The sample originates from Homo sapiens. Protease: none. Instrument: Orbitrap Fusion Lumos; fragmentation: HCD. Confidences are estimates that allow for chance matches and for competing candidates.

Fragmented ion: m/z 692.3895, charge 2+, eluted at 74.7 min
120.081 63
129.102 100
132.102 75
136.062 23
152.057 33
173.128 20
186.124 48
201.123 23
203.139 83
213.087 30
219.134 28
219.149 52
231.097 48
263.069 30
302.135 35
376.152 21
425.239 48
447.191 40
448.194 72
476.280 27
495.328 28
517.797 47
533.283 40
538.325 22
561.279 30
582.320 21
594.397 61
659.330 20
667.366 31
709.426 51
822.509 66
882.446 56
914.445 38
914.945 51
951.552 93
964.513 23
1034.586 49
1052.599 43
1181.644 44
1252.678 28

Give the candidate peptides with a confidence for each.
#1 VGKPLVDIETEAL 99%

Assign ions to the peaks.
{"132.10": "y1", "203.14": "y2", "495.33": "b5", "594.40": "b6", "709.43": "b7", "822.51": "b8", "951.55": "b9", "476.28": "b9^2", "1052.60": "b10", "1181.64": "b11", "1252.68": "b12", "1034.59": "b10-18", "517.80": "b10-18^2", "582.32": "b11-18^2", "129.10": "a2", "186.12": "int GK", "213.09": "int ET-18", "231.10": "int ET", "302.14": "int TEA", "425.24": "int PLVD", "538.33": "int PLVDI", "667.37": "int PLVDIE"}

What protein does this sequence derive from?
Lipoamide acyltransferase component of branched-chain alpha-keto acid dehydrogenase complex, mitochondrial (DBT, P11182), residues 131 to 143.

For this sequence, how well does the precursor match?
The calculated m/z equals 692.3901; accordingly, the error equals -0.9 ppm.

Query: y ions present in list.
y1 and y2.